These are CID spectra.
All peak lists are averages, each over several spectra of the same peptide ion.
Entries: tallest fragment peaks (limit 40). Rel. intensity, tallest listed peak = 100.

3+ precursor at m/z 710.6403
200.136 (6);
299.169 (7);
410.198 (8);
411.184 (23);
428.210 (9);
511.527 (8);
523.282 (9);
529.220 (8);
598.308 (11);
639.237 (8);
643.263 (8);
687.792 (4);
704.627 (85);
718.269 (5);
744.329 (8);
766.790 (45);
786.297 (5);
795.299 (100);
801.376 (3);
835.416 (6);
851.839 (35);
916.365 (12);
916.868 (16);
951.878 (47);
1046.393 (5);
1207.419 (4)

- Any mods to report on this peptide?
  Affirmative: carbamidomethylation on C11, carbamidomethylation on C12 and carbamidomethylation on C17.

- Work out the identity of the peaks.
  - a(2), 200.136
- b(3), 299.169
- b(4)-H2O, 410.198
- b(4)-NH3, 411.184
- b(4), 428.210
- b(5)-H2O, 523.282
- y(4), 529.220
- b(6), 598.308
- y(10)^2, 639.237
- y(5), 643.263
- parent-H2O^3, 704.627
- y(12)^2, 718.269
- y(13)^2, 766.790
- y(14)-H2O^2, 786.297
- y(14)^2, 795.299
- b(9)-H2O, 835.416
- y(15)^2, 851.839
- y(16)^2, 916.365
- y(16)^2+i, 916.868
- y(17)^2, 951.878
- y(8), 1046.393

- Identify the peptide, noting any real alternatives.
  QVAELGPGTAC[Carbamidomethyl]C[Carbamidomethyl]GWNHC[Carbamidomethyl]GR (near certain)

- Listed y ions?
  y4, y5, y8, y10, y12, y13, y14, y15, y16 and y17.

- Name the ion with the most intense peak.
  m/z 795.299 corresponds to y(14)^2, i.e. the last 14 residues (GPGTACCGWNHCGR), charge 2+.

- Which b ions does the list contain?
  b3, b4 and b6.

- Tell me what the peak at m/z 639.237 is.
  The m/z 639.237 peak is y(10)^2, meaning the last 10 residues (ACCGWNHCGR), charge 2+.